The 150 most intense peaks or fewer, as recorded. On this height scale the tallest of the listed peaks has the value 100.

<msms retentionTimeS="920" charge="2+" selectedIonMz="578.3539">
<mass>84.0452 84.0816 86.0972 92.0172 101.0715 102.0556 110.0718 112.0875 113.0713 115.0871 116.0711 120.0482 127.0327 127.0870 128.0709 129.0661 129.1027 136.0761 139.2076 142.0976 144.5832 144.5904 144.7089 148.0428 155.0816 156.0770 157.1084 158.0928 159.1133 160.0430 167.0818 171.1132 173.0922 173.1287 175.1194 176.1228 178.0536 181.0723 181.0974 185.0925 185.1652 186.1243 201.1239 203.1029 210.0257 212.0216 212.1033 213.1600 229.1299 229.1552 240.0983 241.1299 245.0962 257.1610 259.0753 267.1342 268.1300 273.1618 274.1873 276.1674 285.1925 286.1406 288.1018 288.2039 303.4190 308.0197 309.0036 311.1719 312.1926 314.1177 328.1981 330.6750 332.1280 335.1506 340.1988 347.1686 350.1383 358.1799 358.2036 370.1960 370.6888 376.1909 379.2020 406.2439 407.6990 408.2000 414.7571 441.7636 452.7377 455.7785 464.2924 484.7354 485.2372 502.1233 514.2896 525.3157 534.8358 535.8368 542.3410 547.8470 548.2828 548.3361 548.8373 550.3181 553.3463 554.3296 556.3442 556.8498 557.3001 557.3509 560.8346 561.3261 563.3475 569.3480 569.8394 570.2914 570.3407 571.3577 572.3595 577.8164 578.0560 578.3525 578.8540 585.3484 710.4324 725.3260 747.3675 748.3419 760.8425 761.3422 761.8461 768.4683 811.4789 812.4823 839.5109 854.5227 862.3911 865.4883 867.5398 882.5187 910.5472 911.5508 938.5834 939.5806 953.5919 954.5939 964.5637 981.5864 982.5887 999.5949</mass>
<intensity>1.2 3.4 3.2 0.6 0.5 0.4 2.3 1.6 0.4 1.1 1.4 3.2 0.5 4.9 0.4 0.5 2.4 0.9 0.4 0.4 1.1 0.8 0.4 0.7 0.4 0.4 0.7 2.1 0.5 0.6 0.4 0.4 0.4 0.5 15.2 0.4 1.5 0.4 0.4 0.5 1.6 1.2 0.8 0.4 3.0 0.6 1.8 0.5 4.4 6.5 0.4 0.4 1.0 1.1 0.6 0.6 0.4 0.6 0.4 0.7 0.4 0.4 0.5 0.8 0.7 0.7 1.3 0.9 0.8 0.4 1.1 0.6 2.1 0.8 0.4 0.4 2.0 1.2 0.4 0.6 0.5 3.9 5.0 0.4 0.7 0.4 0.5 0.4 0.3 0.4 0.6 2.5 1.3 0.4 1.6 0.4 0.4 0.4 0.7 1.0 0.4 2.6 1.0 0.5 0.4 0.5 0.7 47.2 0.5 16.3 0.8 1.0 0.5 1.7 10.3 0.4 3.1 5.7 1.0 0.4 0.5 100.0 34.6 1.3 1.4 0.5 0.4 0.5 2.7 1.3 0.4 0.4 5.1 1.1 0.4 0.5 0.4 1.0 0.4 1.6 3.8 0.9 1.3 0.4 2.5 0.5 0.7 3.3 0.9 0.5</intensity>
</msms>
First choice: GK[Carbamyl]VTRPSLVR
Confidence: 0.75
Alternative assignments: [Carbamyl]-GKVTRPSLVR [0.15]
The peaks do not settle the modification site.
Protein match: Peptide deformylase (def, A0A0S4KXV8)
Location: 102-111
Precursor neutral mass: 1154.693 Da
Peak identities (best match):
  86.0972 imm(L/I)
  112.0875 imm(R-17)
  157.1084 y1-18
  158.0928 y1-17
  175.1194 y1
  176.1228 y1 isotope
  212.1033 b2-17
  229.1299 b2
  257.1610 y2-17
  274.1873 y2
  311.1719 b3-17
  328.1981 b3
  406.2439 y7-17^2
  414.7571 y7^2
  441.7636 b8^2
  455.7785 y8-17^2
  464.2924 y8^2
  553.3463 y5-18
  554.3296 y5-17
  557.3509 a5
  569.3480 precursor-18^2
  569.8394 precursor-17^2
  570.3407 precursor-17^2 isotope
  571.3577 y5
  572.3595 y5 isotope
  578.3525 precursor^2
  578.8540 precursor^2 isotope
  585.3484 b5
  710.4324 y6-17
  811.4789 y7-17
  812.4823 y7-17 isotope
  854.5227 a8
  865.4883 b8-17
  882.5187 b8
  910.5472 y8-17
  911.5508 y8-17 isotope
  953.5919 a9
  954.5939 a9 isotope
  964.5637 b9-17
  981.5864 b9
  982.5887 b9 isotope

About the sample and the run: Sample from Candidatus Nitrospira inopinata. Enzyme: trypsin. Fragment spectra were generated by HCD and measured on Q Exactive HF.